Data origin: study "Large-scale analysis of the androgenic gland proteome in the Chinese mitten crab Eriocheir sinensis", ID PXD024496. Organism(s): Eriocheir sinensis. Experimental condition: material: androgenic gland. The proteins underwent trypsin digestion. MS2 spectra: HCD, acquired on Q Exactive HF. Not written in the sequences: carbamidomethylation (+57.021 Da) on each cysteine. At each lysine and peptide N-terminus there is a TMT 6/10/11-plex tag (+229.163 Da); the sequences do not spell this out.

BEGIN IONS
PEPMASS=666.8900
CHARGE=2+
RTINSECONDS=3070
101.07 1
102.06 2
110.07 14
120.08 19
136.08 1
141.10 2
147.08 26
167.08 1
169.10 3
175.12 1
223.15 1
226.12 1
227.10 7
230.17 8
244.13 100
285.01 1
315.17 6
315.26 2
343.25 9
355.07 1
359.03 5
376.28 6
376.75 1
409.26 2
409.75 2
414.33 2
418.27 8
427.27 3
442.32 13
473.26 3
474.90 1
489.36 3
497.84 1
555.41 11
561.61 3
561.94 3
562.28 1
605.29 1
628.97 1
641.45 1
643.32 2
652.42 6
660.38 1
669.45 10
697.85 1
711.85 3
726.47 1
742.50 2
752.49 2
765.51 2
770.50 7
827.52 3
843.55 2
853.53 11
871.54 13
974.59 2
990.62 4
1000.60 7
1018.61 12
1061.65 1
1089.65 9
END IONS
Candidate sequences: {"LVLNTTFAPQ": "99%"}
Calculated monoisotopic mass: 1331.7652 Da
Precursor error: +0.2 ppm
Share of listed intensity explained: 78%
Backbone bonds with an ion: 9 of 9
Protein match: Voltage-dependent anion-selective channel (D9IG67)
Location: 96-105
Stretches of unproven order: none
Labelled peaks: Q immonium 101.07; F immonium 120.08; internal AP-CO 141.10; y1 147.08; internal AP 169.10; y2-H2O 226.12; y2-NH3 227.10; intact tag 230.17; y2 244.13; y3 315.17; a1 315.26; b1 343.25; a2 414.33; b2 442.32; b3 555.41; a4 641.45; b4-NH3 652.42; b4 669.45; a5 742.50; b5-H2O 752.49; b5 770.50; a6 843.55; b6-H2O 853.53; b6 871.54; a7 990.62; b7-H2O 1000.60; b7 1018.61; a8 1061.65; b8 1089.65